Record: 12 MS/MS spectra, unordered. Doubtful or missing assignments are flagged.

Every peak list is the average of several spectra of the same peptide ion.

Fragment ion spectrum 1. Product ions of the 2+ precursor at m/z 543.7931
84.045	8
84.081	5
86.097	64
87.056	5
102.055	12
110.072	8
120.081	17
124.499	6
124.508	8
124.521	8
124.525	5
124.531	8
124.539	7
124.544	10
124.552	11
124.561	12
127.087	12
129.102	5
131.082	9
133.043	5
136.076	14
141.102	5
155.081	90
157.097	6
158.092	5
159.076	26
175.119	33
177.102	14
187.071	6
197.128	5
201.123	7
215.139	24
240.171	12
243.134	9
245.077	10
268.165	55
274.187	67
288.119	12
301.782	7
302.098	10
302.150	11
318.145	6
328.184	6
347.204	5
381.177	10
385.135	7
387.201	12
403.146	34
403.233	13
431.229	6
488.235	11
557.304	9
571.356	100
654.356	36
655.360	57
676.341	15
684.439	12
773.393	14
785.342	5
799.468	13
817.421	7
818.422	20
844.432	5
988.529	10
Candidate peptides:
  TGEDIPI[Methyl]TAR, 0.99
Share of listed intensity explained: 33%
Bond coverage: 6 of 9
Matched peaks:
- 84.05: imm. E-H2O
- 86.10: imm. L/I
- 102.06: imm. E
- 131.08: a2
- 158.09: y1-NH3
- 159.08: b2
- 175.12: y1
- 288.12: b3
- 302.10: internal GED
- 347.20: y3
- 385.14: b4-H2O
- 403.15: b4
- 571.36: y5
- 684.44: y6
- 799.47: y7

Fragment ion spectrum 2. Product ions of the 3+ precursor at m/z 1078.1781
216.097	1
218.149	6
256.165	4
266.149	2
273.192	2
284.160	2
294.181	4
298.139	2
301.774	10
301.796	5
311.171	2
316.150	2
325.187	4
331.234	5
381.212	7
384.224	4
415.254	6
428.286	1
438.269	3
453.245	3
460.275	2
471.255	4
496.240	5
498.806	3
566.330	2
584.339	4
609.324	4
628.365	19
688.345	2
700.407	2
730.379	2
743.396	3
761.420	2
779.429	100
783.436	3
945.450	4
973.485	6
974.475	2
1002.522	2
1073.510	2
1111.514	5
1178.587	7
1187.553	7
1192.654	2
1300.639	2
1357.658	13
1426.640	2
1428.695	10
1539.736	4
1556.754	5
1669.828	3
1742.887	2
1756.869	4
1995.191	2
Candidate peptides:
  SGAFVWTTY[Phospho]AALQSLQAGLNQSDDPAEIAK, 0.40
  SGAFVWT[Phospho]TYAALQSLQAGLNQSDDPAEIAK, 0.30
  SGAFVWTT[Phospho]YAALQSLQAGLNQSDDPAEIAK, 0.25
The site of the modification is ambiguous.
Matched peaks under the best match:
- 216.10: b3
- 218.15: y2
- 256.17: internal AAL
- 298.14: internal PAE
- 331.23: y3
- 384.22: internal AALQ
- 460.28: y4
- 628.37: y6
- 743.40: y7
- 945.45: y9
- 1073.51: y10
- 1187.55: y11
- 1300.64: y12
- 1357.66: y13
- 1428.70: y14
- 1539.74: y15-NH3
- 1556.75: y15
- 1669.83: y16
- 1756.87: y17

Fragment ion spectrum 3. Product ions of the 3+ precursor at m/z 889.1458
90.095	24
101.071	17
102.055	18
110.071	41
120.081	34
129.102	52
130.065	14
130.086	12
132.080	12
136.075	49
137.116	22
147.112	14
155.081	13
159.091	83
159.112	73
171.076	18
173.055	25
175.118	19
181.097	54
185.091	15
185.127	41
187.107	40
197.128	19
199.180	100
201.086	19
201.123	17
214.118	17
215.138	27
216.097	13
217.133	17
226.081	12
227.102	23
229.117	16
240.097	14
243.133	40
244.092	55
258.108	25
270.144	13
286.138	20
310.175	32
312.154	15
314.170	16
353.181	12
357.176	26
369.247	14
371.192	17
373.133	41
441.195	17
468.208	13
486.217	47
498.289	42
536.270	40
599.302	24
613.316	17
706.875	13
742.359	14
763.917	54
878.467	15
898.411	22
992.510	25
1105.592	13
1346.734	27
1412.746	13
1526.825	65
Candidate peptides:
  IIDGAELLIPM[Carbamidomethyl]AGLINK[Carbamidomethyl]EDELAR[Carbamidomethyl], 0.30
  IIDGAELLIPM[Carbamidomethyl]AGLINKEDE[Carbamidomethyl]LAR[Carbamidomethyl], 0.05
  IIDGAELLIPM[Carbamidomethyl]AGLINKE[Carbamidomethyl]DELAR[Carbamidomethyl], 0.05
  IIDGAELLIPM[Carbamidomethyl]AGLINKED[Carbamidomethyl]ELAR[Carbamidomethyl], 0.05
The site of the modification is ambiguous.
Matched peaks under the best match:
- 102.06: imm. E
- 199.18: a2
- 536.27: y8-NH3^2
- 599.30: b6

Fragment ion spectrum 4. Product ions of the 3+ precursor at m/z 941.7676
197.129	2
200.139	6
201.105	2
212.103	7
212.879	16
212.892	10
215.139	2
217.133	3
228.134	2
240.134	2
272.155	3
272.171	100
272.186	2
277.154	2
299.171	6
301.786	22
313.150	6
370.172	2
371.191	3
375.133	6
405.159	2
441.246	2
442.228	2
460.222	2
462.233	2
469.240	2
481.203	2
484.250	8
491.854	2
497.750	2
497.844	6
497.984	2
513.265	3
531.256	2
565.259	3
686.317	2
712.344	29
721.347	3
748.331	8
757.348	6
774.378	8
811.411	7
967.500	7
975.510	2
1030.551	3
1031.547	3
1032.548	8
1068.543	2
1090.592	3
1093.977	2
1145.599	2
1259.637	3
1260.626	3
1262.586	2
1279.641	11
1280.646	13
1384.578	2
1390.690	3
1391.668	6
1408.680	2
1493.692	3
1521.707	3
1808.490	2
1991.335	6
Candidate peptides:
  AGIEAANFPFCT[Phospho]IEPNTGVVPMPDPR, 0.90
Share of listed intensity explained: 56%
Bond coverage: 12 of 25
Matched peaks:
- 197.13: internal VP
- 212.10: internal PN
- 272.17: y2
- 313.15: internal PNT
- 370.17: y3-NH3
- 371.19: b4
- 442.23: b5
- 469.24: internal PNTGV
- 484.25: y4
- 513.27: b6
- 712.34: y6
- 757.35: b8-NH3
- 774.38: b8
- 811.41: y7
- 967.50: y9
- 1068.54: y10
- 1279.64: y12
- 1280.65: y12 M+1
- 1391.67: y13-NH3
- 1408.68: y13

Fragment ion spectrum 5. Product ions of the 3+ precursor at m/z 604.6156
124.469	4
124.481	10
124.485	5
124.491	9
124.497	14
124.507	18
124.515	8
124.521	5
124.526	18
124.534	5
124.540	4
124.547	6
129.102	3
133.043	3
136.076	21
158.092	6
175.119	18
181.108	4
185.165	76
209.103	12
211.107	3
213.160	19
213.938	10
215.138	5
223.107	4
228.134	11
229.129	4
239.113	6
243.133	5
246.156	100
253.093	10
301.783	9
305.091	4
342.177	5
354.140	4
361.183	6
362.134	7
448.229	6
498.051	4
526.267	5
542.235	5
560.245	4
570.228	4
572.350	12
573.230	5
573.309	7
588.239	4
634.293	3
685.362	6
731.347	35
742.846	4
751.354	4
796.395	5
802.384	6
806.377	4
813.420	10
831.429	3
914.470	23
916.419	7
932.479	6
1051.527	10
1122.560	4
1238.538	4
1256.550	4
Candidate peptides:
  VLESYAHTQQT[Phospho]IDAR, 0.85
  VLESYAHT[Phospho]QQTIDAR, 0.10
The site of the modification is ambiguous.
Share of listed intensity explained: 52%
Bond coverage: 4 of 14
Matched peaks under the best match:
- 136.08: imm. Y
- 158.09: y1-NH3
- 175.12: y1
- 181.11: internal AH-CO
- 185.17: a2
- 209.10: internal AH
- 213.16: b2
- 215.14: internal LE-CO
- 229.13: y2-NH3
- 239.11: internal HT
- 243.13: internal LE
- 246.16: y2
- 361.18: y3
- 526.27: y9-H3PO4^2
- 685.36: y6-H3PO4
- 751.35: y13-H3PO4^2
- 813.42: y7-H3PO4
- 914.47: y8-H3PO4
- 1051.53: y9-H3PO4
- 1122.56: y10-H3PO4

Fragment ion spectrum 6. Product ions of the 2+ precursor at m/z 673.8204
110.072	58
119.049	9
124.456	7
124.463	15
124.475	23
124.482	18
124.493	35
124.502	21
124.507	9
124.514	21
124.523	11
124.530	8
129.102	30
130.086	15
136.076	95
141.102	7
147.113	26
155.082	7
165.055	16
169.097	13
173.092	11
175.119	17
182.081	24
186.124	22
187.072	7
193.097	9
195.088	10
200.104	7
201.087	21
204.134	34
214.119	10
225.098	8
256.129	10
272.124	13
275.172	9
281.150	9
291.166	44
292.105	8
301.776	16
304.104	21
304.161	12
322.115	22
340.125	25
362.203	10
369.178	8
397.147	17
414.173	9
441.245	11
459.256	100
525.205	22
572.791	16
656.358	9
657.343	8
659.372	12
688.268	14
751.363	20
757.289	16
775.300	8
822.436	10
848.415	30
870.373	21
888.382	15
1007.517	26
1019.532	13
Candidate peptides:
  DSHGQYSLPASGK, 0.99
Share of listed intensity explained: 59%
Bond coverage: 11 of 12
Matched peaks:
- 110.07: imm. H
- 129.10: y1-H2O
- 130.09: y1-NH3
- 136.08: imm. Y
- 141.10: internal PA-CO
- 147.11: y1
- 169.10: internal PA
- 186.12: y2-H2O
- 195.09: internal HG
- 204.13: y2
- 225.10: internal SH
- 256.13: internal PAS
- 291.17: y3
- 322.12: b3-H2O
- 340.13: b3
- 362.20: y4
- 397.15: b4
- 441.25: y5-H2O
- 459.26: y5
- 525.21: b5
- 572.79: y11^2
- 659.37: y7
- 688.27: b6
- 757.29: b7-H2O
- 775.30: b7
- 822.44: y8
- 870.37: b8-H2O
- 888.38: b8
- 1007.52: y10

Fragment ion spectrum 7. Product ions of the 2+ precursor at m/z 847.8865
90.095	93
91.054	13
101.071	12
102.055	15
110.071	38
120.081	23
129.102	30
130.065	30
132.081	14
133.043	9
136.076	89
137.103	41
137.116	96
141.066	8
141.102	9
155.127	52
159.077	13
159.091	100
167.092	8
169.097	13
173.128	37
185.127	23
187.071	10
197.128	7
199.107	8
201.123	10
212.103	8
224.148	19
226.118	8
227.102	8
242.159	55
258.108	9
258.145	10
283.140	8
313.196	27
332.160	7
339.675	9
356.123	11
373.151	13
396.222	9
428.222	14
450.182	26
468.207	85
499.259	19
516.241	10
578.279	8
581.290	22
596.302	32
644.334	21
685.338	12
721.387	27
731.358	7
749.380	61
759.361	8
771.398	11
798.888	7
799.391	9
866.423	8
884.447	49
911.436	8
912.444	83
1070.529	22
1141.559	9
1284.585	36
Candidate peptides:
  [Carboxymethyl]-R[Carboxymethyl]AGDLPAYWADASK[Carboxymethyl], 0.60
Matched peaks:
- 136.08: imm. Y
- 159.09: imm. W
- 581.29: y10-H2O^2

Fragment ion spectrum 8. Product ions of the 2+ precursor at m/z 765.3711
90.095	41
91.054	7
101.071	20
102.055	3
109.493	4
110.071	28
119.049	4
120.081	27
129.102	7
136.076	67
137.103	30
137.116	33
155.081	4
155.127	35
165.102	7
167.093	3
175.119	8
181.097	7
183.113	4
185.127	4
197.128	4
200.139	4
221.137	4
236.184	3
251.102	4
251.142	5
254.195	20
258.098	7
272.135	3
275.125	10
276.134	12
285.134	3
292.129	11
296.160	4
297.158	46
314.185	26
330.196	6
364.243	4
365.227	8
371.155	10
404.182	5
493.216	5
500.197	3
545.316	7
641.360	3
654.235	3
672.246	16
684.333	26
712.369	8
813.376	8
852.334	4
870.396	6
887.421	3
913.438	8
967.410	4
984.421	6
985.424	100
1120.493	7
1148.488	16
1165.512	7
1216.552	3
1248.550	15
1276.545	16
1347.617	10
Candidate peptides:
  FR[Label:13C(6)15N(4)]PGTDEGDYQVK[Label:13C(6)15N(2)], 0.99
Share of listed intensity explained: 65%
Bond coverage: 8 of 12
Matched peaks:
- 101.07: imm. Q
- 102.06: imm. E
- 120.08: imm. F
- 136.08: imm. Y
- 137.12: y1-H2O
- 155.08: internal PG
- 155.13: y1
- 236.18: y2-H2O
- 254.20: y2
- 292.13: internal YQ
- 297.16: b2-NH3
- 314.19: b2
- 364.24: y3-H2O
- 365.23: y3-NH3
- 371.16: internal PGTD
- 493.22: b9^2
- 500.20: internal PGTDE
- 545.32: y4
- 684.33: b6
- 813.38: b7
- 870.40: b8
- 967.41: b9-H2O
- 985.42: b9
- 1120.49: a10
- 1148.49: b10
- 1216.55: y11
- 1248.55: a11
- 1276.55: b11

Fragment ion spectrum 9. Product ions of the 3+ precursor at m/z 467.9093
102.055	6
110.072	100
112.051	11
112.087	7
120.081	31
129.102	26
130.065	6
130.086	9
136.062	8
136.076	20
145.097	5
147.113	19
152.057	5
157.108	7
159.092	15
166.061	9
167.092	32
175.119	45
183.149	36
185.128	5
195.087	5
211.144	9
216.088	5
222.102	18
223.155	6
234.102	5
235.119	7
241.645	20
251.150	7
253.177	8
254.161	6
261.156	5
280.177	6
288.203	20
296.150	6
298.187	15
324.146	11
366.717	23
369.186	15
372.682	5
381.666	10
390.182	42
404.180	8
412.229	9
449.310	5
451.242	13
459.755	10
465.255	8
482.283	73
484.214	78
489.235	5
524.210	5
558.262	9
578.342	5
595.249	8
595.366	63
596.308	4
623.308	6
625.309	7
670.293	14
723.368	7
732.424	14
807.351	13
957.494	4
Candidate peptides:
  RPDDWHLH[Carbamidomethyl]LR, 0.99
Share of listed intensity explained: 60%
Bond coverage: 9 of 9
Matched peaks:
- 110.07: imm. H
- 112.09: imm. R-NH3
- 157.11: y1-H2O
- 159.09: imm. W
- 175.12: y1
- 223.16: internal HL-CO
- 241.65: y3^2
- 251.15: internal HL
- 254.16: b2
- 288.20: y2
- 296.15: internal WH-CO
- 298.19: y4^2
- 324.15: internal WH
- 366.72: y5^2
- 369.19: b3
- 404.18: b6^2
- 451.24: y6-NH3^2
- 459.76: y6^2
- 465.26: y3-NH3
- 482.28: y3
- 484.21: b4
- 578.34: y4-NH3
- 595.37: y4
- 623.31: y9^2
- 670.29: b5
- 732.42: y5
- 807.35: b6

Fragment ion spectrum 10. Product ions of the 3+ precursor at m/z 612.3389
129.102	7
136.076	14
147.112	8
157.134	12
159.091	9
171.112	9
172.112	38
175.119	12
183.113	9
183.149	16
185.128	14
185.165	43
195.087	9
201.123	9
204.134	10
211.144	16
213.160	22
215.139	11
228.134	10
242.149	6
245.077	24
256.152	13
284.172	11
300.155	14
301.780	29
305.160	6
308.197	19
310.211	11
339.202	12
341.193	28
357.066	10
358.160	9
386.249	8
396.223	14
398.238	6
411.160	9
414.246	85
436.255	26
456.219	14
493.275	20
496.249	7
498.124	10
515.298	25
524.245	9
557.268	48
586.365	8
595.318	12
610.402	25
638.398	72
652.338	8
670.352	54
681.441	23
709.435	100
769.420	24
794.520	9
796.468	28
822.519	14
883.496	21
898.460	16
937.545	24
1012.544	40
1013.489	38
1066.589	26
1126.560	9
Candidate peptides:
  RGSLPI[Methyl]ALDEVITDGHK, 0.99
Share of listed intensity explained: 67%
Bond coverage: 13 of 16
Matched peaks:
- 129.10: y1-H2O
- 147.11: y1
- 157.13: internal AL-CO
- 183.11: internal SL-H2O
- 183.15: internal LP-CO
- 185.13: internal AL
- 185.17: internal VI-CO
- 195.09: internal GH
- 201.12: internal SL
- 211.14: internal LP
- 213.16: internal VI
- 215.14: internal IT
- 245.08: internal DE
- 256.15: b5^2
- 284.17: y2
- 300.16: internal ALD
- 341.19: y3
- 358.16: internal LDE
- 386.25: a4
- 411.16: internal TDGH
- 414.25: b4
- 456.22: y4
- 557.27: y5
- 610.40: a6
- 638.40: b6
- 652.34: y6-H2O
- 670.35: y6
- 681.44: a7
- 709.44: b7
- 769.42: y7
- 794.52: a8
- 822.52: b8
- 898.46: y8
- 937.55: b9
- 1013.49: y9
- 1066.59: b10

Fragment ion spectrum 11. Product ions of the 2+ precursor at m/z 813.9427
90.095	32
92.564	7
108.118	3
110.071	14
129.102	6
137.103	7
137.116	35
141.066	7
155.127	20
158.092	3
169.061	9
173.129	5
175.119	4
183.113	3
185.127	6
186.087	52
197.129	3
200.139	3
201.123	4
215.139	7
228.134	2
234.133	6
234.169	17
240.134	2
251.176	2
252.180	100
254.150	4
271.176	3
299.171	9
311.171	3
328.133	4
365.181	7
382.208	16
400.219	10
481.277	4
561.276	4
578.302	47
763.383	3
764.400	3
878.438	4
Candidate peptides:
  ANITVNK[Label:13C(6)15N(2)]NSVPNDPK[Label:13C(6)15N(2)], 0.99
Share of listed intensity explained: 76%
Bond coverage: 8 of 14
Matched peaks:
- 137.12: y1-H2O
- 155.13: y1
- 158.09: a2
- 169.06: b2-NH3
- 173.13: internal TV-CO
- 183.11: internal TV-H2O
- 186.09: b2
- 197.13: internal VP
- 200.14: internal NI-CO
- 201.12: internal TV
- 215.14: internal IT
- 228.13: internal NI
- 234.17: y2-H2O
- 252.18: y2
- 271.18: a3
- 299.17: b3
- 311.17: internal VPN
- 382.21: b4-H2O
- 400.22: b4
- 481.28: b5-H2O
- 561.28: y5-NH3
- 578.30: y5
- 764.40: y7
- 878.44: y8

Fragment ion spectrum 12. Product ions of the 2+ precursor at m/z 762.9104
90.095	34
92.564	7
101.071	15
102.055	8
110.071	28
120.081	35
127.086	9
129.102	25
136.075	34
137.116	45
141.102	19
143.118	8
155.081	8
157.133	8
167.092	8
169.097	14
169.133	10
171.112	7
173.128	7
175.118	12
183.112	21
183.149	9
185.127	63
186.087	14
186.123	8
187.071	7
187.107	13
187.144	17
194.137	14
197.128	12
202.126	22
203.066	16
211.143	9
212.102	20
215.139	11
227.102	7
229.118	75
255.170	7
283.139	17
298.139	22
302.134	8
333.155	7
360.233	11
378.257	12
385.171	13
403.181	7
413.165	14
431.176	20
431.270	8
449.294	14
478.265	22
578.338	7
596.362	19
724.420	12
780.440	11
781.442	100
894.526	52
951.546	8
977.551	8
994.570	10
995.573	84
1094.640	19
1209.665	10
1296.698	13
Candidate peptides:
  DLSDVTLGQFAGK[Label:13C(6)15N(2)]R[Label:13C(6)15N(4)], 0.99
Share of listed intensity explained: 58%
Bond coverage: 11 of 13
Matched peaks:
- 101.07: imm. Q
- 120.08: imm. F
- 143.12: internal LG-CO
- 171.11: internal LG
- 185.13: y1
- 186.09: internal GQ
- 187.14: internal TL-CO
- 194.14: internal GK[Label:13C(6)15N(2)]
- 197.13: internal TL-H2O
- 203.07: internal SD
- 215.14: internal TL
- 229.12: b2
- 298.14: b3-H2O
- 302.13: internal SDV
- 333.16: internal GQF
- 378.26: y3
- 403.18: a4
- 413.17: b4-H2O
- 431.18: b4
- 449.29: y4
- 596.36: y5
- 724.42: y6
- 781.44: y7
- 894.53: y8
- 995.57: y9
- 1094.64: y10
- 1209.67: y11
- 1296.70: y12

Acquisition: Source organism: Escherichia coli. Fragmentation type: HCD.